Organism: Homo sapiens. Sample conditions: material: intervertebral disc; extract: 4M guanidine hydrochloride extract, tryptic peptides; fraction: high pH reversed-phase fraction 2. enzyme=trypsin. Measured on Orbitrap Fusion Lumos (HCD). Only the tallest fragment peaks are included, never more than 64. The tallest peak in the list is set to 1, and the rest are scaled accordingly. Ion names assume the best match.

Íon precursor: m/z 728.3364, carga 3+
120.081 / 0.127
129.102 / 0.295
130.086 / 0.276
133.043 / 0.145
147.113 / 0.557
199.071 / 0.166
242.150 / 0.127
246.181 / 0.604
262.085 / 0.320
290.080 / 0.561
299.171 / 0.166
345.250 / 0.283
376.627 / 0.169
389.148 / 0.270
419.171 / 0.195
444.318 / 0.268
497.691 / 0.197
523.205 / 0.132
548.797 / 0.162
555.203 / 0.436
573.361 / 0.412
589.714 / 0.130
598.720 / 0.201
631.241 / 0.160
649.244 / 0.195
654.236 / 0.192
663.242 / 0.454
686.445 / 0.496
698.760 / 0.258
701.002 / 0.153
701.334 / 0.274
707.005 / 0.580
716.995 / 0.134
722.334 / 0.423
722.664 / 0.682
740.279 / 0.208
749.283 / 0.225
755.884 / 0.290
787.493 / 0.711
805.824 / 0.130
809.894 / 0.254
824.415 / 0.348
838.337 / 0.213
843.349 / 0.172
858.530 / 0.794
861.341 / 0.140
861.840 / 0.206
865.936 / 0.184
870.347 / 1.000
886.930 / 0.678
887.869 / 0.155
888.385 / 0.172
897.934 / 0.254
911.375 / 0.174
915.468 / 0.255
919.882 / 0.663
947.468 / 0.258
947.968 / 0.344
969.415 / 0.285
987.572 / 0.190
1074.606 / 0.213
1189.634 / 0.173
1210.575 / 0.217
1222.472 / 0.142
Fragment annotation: 147.113 (y1) | 246.181 (y2) | 345.250 (y3) | 444.318 (y4) | 573.361 (y5) | 686.445 (y6) | 787.493 (y7) | 858.530 (y8) | 987.572 (y9) | 1074.606 (y10) | 1189.634 (y11) | 755.884 (y14++) | 824.415 (y15++) | 897.934 (y16++) | 947.468 (y17++) | 290.080 (b2) | 389.148 (b3) | 843.349 (b7) | 497.691 (b8++) | 555.203 (b9++) | 598.720 (b10++) | 663.242 (b11++) | 698.760 (b12++) | 749.283 (b13++) | 805.824 (b14++) | 870.347 (b15++) | 919.882 (b16++) | 969.415 (b17++) | 129.102 (y1-H2O) | 130.086 (y1-NH3) | 865.936 (y16-CH4SO++) | 915.468 (y17-CH4SO++) | 589.714 (b10-H2O++) | 654.236 (b11-H2O++) | 740.279 (b13-H2O++) | 861.341 (b15-H2O++) | 133.043 (a1) | 262.085 (a2) | 707.005 (precursor-CH4SO+++) | 722.334 (precursor-H2O+++) | 722.664 (precursor-NH3+++) | 861.840 (b15-H2O++ 13C) | 947.968 (y17++ 13C)
Candidate: C[+57.0215]EVM[+15.9949]HGIEDSEATLEVVVK plus a sodium ion in place of a proton (+21.982 Da), site not determined
Probability: 0.90
Protein: Aggrecan core protein (ACAN, P16112); Species: Homo sapiens; Observed mass: 2181.987 Da